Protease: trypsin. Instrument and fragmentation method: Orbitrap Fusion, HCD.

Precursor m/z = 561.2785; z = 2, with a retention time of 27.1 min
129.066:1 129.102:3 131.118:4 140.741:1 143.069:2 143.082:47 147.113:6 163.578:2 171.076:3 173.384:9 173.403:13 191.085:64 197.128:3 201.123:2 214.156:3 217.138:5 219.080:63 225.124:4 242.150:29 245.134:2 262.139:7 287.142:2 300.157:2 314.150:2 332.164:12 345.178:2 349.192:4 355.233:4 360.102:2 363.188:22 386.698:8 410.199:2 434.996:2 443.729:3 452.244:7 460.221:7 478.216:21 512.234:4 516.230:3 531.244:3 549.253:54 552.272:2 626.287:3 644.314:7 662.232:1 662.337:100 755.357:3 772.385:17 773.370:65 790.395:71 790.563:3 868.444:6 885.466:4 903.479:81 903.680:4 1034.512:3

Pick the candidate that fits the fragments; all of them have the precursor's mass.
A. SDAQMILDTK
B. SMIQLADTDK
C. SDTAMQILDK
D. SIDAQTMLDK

Answer: B
The matched b and y ions number 3 for A, 13 for B, 3 for C and 4 for D.

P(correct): 0.99
Peaks accounted for: 147.113 [y1], 262.139 [y2], 363.188 [y3], 478.216 [y4], 549.253 [y5], 662.337 [y6], 790.395 [y7], 903.479 [y8], 452.244 [y8++], 1034.512 [y9], 219.080 [b2], 332.164 [b3], 460.221 [b4], 129.102 [y1-H2O], 345.178 [y3-H2O], 531.244 [y5-H2O], 772.385 [y7-H2O], 773.370 [y7-NH3], 386.698 [y7-H2O++], 885.466 [y8-H2O], 443.729 [y8-NH3++], 314.150 [b3-H2O], 191.085 [a2], 552.272 [p-H2O++], 214.156 [internal-IQ-CO], 217.138 [internal-MI-CO], 242.150 [internal-IQ], 245.134 [internal-MI], 300.157 [internal-LAD], 355.233 [internal-IQL]